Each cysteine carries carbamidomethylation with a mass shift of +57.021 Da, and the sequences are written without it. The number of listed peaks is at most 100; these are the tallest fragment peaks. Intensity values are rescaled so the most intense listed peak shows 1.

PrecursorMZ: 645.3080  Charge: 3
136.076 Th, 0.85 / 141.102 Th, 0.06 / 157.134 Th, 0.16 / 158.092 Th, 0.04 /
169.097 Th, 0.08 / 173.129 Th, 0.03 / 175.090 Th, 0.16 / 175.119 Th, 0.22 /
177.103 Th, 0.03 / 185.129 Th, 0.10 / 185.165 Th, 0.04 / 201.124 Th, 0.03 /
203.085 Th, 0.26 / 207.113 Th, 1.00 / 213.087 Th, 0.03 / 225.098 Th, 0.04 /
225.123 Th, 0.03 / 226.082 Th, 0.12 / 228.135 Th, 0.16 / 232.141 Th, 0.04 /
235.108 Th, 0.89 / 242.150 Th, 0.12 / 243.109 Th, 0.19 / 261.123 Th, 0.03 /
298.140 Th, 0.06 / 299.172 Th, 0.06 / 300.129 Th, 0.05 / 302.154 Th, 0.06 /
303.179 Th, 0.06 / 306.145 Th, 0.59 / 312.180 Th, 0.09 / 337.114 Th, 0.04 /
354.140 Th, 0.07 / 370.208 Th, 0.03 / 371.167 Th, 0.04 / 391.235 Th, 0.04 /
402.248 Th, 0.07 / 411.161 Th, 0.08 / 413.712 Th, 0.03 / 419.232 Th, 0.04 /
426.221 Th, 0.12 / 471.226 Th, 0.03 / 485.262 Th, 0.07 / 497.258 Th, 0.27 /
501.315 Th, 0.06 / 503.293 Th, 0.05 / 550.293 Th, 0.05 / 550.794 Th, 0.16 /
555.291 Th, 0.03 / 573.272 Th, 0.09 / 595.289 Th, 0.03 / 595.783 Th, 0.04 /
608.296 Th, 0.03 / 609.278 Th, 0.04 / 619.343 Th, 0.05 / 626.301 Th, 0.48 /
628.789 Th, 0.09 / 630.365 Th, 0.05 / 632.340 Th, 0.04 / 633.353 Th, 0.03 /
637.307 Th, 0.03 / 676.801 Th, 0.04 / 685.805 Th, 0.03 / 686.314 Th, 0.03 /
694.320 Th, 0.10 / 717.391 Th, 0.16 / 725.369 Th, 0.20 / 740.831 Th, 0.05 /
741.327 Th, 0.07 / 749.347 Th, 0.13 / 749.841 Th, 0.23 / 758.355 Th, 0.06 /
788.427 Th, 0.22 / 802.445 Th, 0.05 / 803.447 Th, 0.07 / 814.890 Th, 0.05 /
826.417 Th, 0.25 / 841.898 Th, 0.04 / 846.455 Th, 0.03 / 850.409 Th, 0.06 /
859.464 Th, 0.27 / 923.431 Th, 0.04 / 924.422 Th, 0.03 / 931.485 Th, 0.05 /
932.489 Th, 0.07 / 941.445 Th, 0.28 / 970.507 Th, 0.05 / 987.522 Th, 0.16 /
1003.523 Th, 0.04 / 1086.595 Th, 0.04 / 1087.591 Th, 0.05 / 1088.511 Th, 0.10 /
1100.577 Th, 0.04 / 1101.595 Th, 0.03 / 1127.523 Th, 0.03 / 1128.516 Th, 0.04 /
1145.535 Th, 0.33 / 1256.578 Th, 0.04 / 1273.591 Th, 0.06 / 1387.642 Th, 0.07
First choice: AYALQNQGFDTVEANHR
How sure: near certain
PTMs: none; Molecular formula: C83H124N26O28; Theoretical neutral mass: 1932.9078 Da; Precursor error: -2.9 ppm; Cleavages seen: 15 of 16; Organism: Paracoccus denitrificans; Precursor neutral mass: 1932.902 Da
Ions assigned: y1 = 175.12 | y2 = 312.18 | y3 = 426.22 | y4 = 497.26 | y5 = 626.30 | y6 = 725.37 | y7 = 826.42 | y7^2 = 413.71 | y8 = 941.45 | y8^2 = 471.23 | y9 = 1088.51 | y10 = 1145.54 | y10^2 = 573.27 | y11 = 1273.59 | y12 = 1387.64 | y12^2 = 694.32 | y13^2 = 758.36 | y14^2 = 814.89 | y15^2 = 850.41 | b2 = 235.11 | b3 = 306.15 | b4 = 419.23 | y1-NH3 = 158.09 | y5-H2O = 608.30 | y5-NH3 = 609.28 | y8-H2O = 923.43 | y8-NH3 = 924.42 | y10-H2O = 1127.52 | y10-NH3 = 1128.52 | y11-NH3 = 1256.58 | y11-NH3^2 = 628.79 | y12-NH3^2 = 685.81 | y13-H2O^2 = 749.35 | y13-NH3^2 = 749.84 | y15-NH3^2 = 841.90 | a2 = 207.11 | a4 = 391.24 | int. AL-CO = 157.13 | int. TV-CO = 173.13 | int. AL = 185.13 | int. TV = 201.12 | int. LQ = 242.15 | int. QN = 243.11 | int. NQG = 300.13 | int. QNQ = 371.17 | imm Y = 136.08
Likely co-fragmented peptide: AMVQAASEVVAGR, 2+, precursor 644.84. Ions: b2 = 203.09 | y2 = 232.14 | b3 = 302.15 | y3 = 303.18 | y4 = 402.25 | y5 = 501.32 | y7 = 717.39 | y8 = 788.43 | y9 = 859.46 | y10 = 987.52 | y11 = 1086.60

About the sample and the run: This one is from Paracoccus denitrificans PD1222. Sample details: strain: PD1222; material: cells; time: mid-exponential phase; extract: SDS lysate, tryptic peptides (SP3). The proteins underwent trypsin digestion. Instrument used: Q Exactive.